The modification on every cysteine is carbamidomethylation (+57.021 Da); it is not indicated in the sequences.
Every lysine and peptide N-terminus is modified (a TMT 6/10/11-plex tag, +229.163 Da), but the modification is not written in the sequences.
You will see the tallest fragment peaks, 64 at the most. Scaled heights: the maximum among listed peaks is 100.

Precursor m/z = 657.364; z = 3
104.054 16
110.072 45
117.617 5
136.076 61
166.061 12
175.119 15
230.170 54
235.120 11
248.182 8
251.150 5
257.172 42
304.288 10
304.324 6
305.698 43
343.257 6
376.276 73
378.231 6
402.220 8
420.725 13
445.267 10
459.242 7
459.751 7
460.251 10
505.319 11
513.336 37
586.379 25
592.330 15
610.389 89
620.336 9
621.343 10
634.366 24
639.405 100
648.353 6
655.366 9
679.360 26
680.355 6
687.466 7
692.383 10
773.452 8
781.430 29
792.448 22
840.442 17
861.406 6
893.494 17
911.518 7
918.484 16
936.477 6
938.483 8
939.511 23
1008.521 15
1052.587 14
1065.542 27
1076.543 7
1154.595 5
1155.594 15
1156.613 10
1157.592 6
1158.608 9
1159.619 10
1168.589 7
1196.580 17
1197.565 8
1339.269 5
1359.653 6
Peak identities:
376.276: y1
505.319: y2
634.366: y3
781.430: y4
918.484: y5
459.751: y5^2
402.220: b2
459.242: b3
655.366: b5
840.442: b7
939.511: b8
1052.587: b9
911.518: a8
110.072: immonium H
230.170: tag ion
ID: GDGPVQGVIHFEQ[Deamidated]K
Certainty: 99%
Lower-ranked matches: -
Mods: deamidation on Q13; Chemical formula: C83[13C]8H142N20[15N]2O26; Calculated monoisotopic mass: 1969.0675 Da; Bond coverage: 10 of 13; Residues whose order the peaks leave open: G1-D2, P4-V5, Q6-G7

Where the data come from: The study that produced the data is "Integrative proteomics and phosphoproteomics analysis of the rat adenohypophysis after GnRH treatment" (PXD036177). The sample material stems from Rattus norvegicus. Sample details: material: adenohypophysis; multiplexed conditions: negative control and GnRH (gonadorelin) treated. The peptides result from digestion with trypsin. Fragmentation by HCD; spectra measured on Q Exactive HF.